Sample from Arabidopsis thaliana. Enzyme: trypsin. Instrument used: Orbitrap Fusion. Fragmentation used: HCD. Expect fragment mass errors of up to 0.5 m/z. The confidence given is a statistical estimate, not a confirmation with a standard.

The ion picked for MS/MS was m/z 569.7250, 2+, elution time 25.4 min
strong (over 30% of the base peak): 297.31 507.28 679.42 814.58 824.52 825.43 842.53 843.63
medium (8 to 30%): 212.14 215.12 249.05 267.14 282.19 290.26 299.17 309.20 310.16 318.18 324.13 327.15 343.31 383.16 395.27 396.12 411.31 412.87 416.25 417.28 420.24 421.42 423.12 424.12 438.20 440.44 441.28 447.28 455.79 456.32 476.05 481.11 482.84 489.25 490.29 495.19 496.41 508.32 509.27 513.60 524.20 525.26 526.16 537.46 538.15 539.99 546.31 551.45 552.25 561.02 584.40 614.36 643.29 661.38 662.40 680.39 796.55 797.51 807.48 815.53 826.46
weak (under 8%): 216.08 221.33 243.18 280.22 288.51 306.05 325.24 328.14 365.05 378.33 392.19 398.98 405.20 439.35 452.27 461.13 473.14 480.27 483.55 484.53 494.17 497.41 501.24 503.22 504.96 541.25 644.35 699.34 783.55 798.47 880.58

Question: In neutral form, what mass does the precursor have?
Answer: It is 1137.435 Da, since (m/z − 1.00728) × 2 gives that value.

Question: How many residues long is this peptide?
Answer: Its length is 10 residues.

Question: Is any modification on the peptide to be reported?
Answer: No, nothing to report.

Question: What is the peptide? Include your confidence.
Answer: EHGNSPGYYD
Probability: 0.99

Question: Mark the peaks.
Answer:
842.53 → b8
297.31 → y2
679.42 → b7
843.63 → b8 isotope
507.28 → b5-H2O
825.43 → b8-NH3
824.52 → b8-H2O
525.26 → b5
661.38 → b7-H2O
561.02 → parent-H2O^2
680.39 → b7 isotope
438.20 → b4
267.14 → b2
662.40 → b7-H2O isotope
420.24 → b4-H2O
826.46 → b8-NH3 isotope
508.32 → b5-H2O isotope
614.36 → y5
324.13 → b3
439.35 → b4 isotope

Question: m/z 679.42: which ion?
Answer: Peak at m/z 679.42, assigned b7: the first 7 residues (EHGNSPG), charge 1+.

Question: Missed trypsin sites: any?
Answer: Missed cleavages: none.

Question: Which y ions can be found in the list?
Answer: y2 and y5.